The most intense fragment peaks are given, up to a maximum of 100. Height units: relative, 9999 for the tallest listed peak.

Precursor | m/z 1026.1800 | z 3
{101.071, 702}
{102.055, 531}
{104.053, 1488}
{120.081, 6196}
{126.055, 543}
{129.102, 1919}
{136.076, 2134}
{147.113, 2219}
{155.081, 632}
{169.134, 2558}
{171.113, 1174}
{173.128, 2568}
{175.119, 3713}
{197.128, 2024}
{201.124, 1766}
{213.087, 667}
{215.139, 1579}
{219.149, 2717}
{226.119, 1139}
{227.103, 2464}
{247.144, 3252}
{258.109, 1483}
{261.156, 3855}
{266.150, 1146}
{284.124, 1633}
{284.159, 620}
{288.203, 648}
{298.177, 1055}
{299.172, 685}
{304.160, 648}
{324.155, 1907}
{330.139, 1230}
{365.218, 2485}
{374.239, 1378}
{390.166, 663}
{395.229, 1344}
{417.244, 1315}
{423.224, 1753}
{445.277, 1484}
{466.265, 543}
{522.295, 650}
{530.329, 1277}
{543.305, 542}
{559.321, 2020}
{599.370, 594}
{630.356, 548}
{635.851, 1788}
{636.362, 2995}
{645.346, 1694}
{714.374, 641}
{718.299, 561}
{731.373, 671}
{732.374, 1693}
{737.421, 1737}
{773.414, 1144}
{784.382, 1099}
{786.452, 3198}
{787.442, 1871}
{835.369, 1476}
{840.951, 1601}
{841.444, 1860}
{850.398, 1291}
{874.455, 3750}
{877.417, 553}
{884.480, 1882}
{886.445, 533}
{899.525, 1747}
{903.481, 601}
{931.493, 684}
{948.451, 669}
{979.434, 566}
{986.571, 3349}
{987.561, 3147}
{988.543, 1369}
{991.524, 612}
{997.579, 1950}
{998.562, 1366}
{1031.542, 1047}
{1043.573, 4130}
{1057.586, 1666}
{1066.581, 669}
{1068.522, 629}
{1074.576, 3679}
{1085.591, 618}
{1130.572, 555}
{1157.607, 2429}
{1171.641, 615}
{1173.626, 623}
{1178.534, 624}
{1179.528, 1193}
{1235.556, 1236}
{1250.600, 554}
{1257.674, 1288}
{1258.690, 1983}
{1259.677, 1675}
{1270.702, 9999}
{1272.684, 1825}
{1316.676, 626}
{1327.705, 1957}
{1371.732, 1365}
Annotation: y1+ +R 175.119, y2+ +E 304.160, y3+ +L 417.244, y4+ +I 530.329, y5+ +D 645.346, y6+ +Q 773.414, y7+ +T 874.455, y9+ +SI 1074.576, y11+ +PV 1270.702, y11++ 635.851, y12+ +T 1371.732, b2+ +FV 247.144, b7+ 850.398, b8+ +E 979.434, b10+ +AQ 1178.534, b11+ +G 1235.556, a2+ 219.149, int. PVS-H2O 266.150, int. GPE 284.124, int. PVS 284.159, int. TPV 298.177, int. PYE 390.166, int. PYEEAQ 718.299, immonium Q 101.071, immonium E 102.055, immonium M 104.053, immonium F 120.081, immonium Y 136.076
Best candidate: FVVDPYEEAQGPEMLTPVSITQDILER, near certain
Modifications: none; Theoretical neutral mass: 3075.5111 Da; Intensity explained: 35%; Observed mass: 3075.518 Da

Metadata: The sample derives from Homo sapiens. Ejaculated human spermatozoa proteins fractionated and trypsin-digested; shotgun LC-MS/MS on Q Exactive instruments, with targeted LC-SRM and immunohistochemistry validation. Sample details: material: ejaculated spermatozoa. Proteins were subjected to digestion with trypsin. The data were collected using HCD fragmentation.